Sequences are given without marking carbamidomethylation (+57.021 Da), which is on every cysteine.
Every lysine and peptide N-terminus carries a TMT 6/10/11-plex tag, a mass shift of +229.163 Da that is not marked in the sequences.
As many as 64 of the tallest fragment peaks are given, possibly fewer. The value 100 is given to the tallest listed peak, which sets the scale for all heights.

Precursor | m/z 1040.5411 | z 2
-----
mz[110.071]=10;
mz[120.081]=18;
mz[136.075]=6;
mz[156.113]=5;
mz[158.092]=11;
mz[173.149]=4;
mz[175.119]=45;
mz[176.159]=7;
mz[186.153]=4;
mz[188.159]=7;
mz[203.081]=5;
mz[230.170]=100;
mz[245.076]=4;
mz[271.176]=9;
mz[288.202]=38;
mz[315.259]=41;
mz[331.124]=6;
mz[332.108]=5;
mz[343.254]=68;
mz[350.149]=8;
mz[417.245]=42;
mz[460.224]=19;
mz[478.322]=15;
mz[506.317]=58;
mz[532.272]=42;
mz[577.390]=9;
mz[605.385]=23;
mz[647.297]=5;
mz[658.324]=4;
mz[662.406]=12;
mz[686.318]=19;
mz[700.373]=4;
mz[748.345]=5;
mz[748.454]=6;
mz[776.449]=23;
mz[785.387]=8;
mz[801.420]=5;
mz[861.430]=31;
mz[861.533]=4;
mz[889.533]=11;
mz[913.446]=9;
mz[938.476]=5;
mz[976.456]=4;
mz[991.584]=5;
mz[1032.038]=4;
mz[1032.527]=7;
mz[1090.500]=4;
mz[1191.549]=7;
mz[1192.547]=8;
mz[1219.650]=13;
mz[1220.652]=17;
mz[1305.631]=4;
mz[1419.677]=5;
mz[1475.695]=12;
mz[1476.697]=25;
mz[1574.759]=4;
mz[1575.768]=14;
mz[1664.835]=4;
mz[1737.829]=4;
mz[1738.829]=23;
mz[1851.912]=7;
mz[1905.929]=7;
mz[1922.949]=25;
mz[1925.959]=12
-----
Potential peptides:
1) LYVGNLTNDITDDELR	secure
Modified residues: only the fixed ones
Explained intensity: 71%
Cleavages seen: 15 of 15
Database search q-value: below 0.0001
Order taken from the database: none
Fragment assignments: 175.119 = y1; 288.202 = y2; 417.245 = y3; 532.272 = y4; 647.297 = y5; 748.345 = y6; 861.430 = y7; 976.456 = y8; 1090.500 = y9; 1191.549 = y10; 1475.695 = y13; 1574.759 = y14; 1737.829 = y15; 343.254 = b1; 506.317 = b2; 605.385 = b3; 662.406 = b4; 776.449 = b5; 889.533 = b6; 1219.650 = b9; 158.092 = y1-NH3; 271.176 = y2-NH3; 315.259 = a1; 478.322 = a2; 577.390 = a3; 748.454 = a5; 861.533 = a6; 245.076 = DE internal; 331.124 = TND internal; 332.108 = TDD internal; 136.075 = immonium Y; 230.170 = cleaved tag; 1192.547 = y10 isotope; 1220.652 = b9 isotope

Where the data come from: The sample was sourced from Drosophila melanogaster. Recorded for this sample: material: embryos; time: 18-24 h after egg laying; extract: anti-HA immunoprecipitation; mixed conditions: BRWD3-HA IP and Oregon-R control IP, 3 replicates each. Proteolytic enzyme: trypsin. These are HCD spectra acquired on Orbitrap Fusion.